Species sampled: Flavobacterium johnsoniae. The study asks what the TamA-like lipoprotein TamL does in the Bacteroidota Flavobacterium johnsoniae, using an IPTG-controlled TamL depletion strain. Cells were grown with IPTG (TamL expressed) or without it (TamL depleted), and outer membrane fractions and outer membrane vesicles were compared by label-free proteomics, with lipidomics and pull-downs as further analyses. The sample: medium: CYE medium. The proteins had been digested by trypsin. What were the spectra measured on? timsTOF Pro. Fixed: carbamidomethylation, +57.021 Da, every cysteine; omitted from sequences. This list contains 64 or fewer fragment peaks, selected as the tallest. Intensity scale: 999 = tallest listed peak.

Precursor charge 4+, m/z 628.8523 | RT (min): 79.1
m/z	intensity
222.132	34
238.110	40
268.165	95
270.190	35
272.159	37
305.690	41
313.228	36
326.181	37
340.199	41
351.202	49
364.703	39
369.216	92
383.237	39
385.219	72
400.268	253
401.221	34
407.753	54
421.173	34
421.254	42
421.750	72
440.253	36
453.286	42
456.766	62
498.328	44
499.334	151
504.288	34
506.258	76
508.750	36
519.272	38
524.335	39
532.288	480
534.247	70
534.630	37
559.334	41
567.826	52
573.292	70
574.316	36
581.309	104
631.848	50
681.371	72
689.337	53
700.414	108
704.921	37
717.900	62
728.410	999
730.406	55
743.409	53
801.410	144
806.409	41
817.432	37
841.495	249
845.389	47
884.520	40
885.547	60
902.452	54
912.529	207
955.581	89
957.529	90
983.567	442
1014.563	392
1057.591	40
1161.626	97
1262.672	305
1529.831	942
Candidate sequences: {"RLDFPVLAAPAVTFGDITEVPKR": "99%"}
Calculated monoisotopic mass: 2511.3849 Da
Error: -1.9 ppm
Cleavages seen: 14 of 22
Source protein: RagB/SusD domain protein (Fjoh_0404, A5FMX2)
Position in protein: 430-452
Protein's organism: Flavobacterium johnsoniae
Observed mass: 2511.380 Da
Stretches of unproven order: R1-L2, P5-V6, P10-A11, D16-E19, P21-R23
Explained peaks:
268.165,internal PAV
270.190,b2
272.159,internal AVT
305.690,y5-H2O²⁺
364.703,b6²⁺
383.237,y3-NH3
385.219,b3
400.268,y3
421.173,internal TFGD
421.254,b7²⁺
456.766,b8²⁺
499.334,y4
532.288,b4
567.826,b11-NH3²⁺
581.309,y10²⁺
631.848,y11²⁺
681.371,y12²⁺
700.414,a6
728.410,b6
841.495,b7
912.529,b8
957.529,y8
983.567,b9
1014.563,y9
1161.626,y10
1262.672,y11
1529.831,y14